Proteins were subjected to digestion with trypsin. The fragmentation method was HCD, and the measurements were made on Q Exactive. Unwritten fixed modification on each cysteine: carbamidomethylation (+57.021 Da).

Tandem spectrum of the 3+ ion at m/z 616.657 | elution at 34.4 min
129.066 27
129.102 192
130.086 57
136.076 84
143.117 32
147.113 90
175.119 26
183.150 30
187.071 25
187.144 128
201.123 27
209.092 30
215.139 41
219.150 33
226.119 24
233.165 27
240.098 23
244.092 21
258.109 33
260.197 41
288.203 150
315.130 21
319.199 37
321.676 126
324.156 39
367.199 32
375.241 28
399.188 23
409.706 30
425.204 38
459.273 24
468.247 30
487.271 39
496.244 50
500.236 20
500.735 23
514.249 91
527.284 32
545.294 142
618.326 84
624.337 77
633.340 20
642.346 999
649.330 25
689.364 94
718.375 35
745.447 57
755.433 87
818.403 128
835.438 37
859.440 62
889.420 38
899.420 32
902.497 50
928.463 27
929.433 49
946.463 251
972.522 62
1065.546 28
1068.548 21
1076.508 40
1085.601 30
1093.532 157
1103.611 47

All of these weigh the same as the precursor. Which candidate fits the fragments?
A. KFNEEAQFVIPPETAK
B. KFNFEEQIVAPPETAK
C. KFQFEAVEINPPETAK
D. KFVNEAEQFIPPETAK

It's D: KFVNEAEQFIPPETAK. The b and y ion matches total 7 for A, 5 for B, 6 for C and 14 for D.

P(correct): 0.99
Annotated peaks:
- y6, 642.346
- b8, 946.463
- y1-H2O, 129.102
- b9, 1093.532
- y5, 545.294
- b7, 818.403
- y6^2, 321.676
- b6, 689.364
- y1, 147.113
- y7, 755.433
- b5, 618.326
- y6-H2O, 624.337
- y1-NH3, 130.086
- int(PPETA), 496.244
- y8, 902.497
- b8-NH3, 929.433
- b9-NH3, 1076.508
- int(PPE), 324.156
- int(PPET), 425.204
- y3, 319.199
- int(EQ), 258.109
- y5-H2O, 527.284
- b7^2, 409.706
- b3, 375.241
- b8-H2O, 928.463
- y2-NH3, 201.123
- int(EQ-H2O), 240.098
- int(PETA), 399.188
- int(NE), 244.092
- int(NEA), 315.130